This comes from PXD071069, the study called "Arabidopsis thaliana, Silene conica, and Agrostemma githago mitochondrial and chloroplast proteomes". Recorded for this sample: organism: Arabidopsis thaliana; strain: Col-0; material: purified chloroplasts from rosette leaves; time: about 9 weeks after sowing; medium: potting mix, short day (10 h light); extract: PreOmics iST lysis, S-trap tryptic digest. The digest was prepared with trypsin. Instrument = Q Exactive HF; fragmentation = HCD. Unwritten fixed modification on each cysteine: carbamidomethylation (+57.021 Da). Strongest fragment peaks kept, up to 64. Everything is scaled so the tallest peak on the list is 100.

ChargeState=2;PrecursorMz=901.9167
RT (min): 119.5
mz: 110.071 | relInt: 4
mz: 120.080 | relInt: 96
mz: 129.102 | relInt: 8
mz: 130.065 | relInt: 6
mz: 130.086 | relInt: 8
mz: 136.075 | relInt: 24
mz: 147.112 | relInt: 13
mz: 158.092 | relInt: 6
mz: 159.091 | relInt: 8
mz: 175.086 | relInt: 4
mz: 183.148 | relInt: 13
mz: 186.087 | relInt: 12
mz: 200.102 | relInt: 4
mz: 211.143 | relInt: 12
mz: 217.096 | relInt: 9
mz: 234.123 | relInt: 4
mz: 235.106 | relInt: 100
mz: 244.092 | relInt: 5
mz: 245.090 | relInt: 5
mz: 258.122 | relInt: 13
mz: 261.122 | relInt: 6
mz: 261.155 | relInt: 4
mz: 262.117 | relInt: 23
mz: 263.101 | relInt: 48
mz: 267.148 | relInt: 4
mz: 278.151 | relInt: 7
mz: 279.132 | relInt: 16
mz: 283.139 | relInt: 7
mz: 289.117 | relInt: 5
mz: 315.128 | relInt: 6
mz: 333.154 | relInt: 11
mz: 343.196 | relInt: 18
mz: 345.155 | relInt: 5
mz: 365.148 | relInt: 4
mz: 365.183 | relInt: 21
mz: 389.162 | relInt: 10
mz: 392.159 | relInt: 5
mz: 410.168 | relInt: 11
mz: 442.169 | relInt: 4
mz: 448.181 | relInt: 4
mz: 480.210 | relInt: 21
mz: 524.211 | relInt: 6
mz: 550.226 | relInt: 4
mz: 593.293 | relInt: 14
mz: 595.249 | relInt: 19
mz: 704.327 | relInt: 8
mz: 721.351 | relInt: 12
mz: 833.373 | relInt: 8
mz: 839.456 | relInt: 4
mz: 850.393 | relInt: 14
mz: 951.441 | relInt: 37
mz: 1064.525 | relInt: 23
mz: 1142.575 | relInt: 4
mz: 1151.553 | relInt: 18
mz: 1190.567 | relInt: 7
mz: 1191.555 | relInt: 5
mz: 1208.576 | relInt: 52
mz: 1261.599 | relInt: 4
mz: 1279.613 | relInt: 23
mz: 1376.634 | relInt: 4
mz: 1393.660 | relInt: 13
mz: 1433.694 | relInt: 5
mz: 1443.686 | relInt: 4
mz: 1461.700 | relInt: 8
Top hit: DFFNAGSLTEQLDSMK [confident, 99%]
Mods: none
Monoisotopic mass: 1801.8193 Da
Backbone bonds with an ion: 14 of 15
Precursor neutral mass: 1801.819 Da
Order taken from the database: D1-F2
Annotation: 235.106 (a_2) | 120.080 (immonium F) | 1208.576 (y_11) | 263.101 (b_2) | 951.441 (y_8) | 262.117 (int. FN) | 1064.525 (y_9) | 1279.613 (y_12) | 365.183 (y_3) | 480.210 (y_4) | 595.249 (b_5) | 1151.553 (y_10) | 593.293 (y_5) | 850.393 (y_7) | 1393.660 (y_13) | 147.112 (y_1) | 186.087 (int. NA) | 721.351 (y_6) | 410.168 (b_3) | 333.154 (int. FNA) | 833.373 (y_7-NH3) | 129.102 (y_1-H2O) | 704.327 (y_6-NH3) | 130.086 (y_1-NH3) | 1190.567 (y_11-H2O) | 278.151 (y_2) | 158.092 (int. NA-CO) | 524.211 (b_4) | 245.090 (b_2-H2O) | 392.159 (b_3-H2O) | 1191.555 (y_11-NH3) | 1376.634 (y_13-NH3) | 1261.599 (y_12-H2O) | 234.123 (int. FN-CO)